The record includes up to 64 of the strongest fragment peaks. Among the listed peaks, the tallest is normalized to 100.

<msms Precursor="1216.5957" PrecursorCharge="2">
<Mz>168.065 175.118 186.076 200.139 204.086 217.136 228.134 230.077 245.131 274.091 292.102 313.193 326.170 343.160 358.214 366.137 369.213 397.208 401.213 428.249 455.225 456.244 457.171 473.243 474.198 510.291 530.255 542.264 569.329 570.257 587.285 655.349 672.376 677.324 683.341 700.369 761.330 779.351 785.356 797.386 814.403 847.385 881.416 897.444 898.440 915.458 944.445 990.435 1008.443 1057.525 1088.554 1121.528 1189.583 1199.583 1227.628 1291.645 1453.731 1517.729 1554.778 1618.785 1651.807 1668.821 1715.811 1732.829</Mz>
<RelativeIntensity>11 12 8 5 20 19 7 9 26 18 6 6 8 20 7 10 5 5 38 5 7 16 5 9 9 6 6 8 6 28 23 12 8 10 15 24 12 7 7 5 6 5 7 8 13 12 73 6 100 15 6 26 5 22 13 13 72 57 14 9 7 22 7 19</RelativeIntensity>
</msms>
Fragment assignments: 175.118 [y1], 401.213 [y3], 530.255 [y4], 677.324 [y5], 1008.443 [y8], 1121.528 [y9], 1517.729 [y13], 1618.785 [y14], 1732.829 [y15], 245.131 [b2], 358.214 [b3], 473.243 [b4], 587.285 [b5], 700.369 [b6], 915.458 [b8], 944.445 [y8-CH4SO], 990.435 [y8-H2O], 1057.525 [y9-CH4SO], 1227.628 [y11-CH4SO], 1453.731 [y13-CH4SO], 1554.778 [y14-CH4SO], 1668.821 [y15-CH4SO], 570.257 [b5-NH3], 683.341 [b6-NH3], 797.386 [b7-NH3], 897.444 [b8-H2O], 898.440 [b8-NH3], 217.136 [a2], 672.376 [a6], 200.139 [int. NI-CO], 228.134 [int. NI], 230.077 [int. DN], 343.160 [int. LDN], 397.208 [int. PEGI], 456.244 [int. LLDN], 510.291 [int. PEGII]
Best hit: MLLDNINTPEGIIPSM[+15.9949]FEPER
Conf.: high, 99%
Molecular formula: C106H170N26O35S2
Precursor error: +0.2 ppm
Explained intensity: 75%
Backbone bonds with an ion: 13 of 20
Measured neutral mass: 2431.177 Da
Order taken from the database: M1-L2, P9-I12, P14-M16, P19-E20

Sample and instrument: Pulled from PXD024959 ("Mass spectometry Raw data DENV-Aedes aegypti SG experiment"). Species listed for the study: Aedes aegypti and Dengue virus. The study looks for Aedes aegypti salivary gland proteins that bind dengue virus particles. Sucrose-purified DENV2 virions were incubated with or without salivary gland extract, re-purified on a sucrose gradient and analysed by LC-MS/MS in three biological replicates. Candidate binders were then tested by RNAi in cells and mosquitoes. enzyme=trypsin.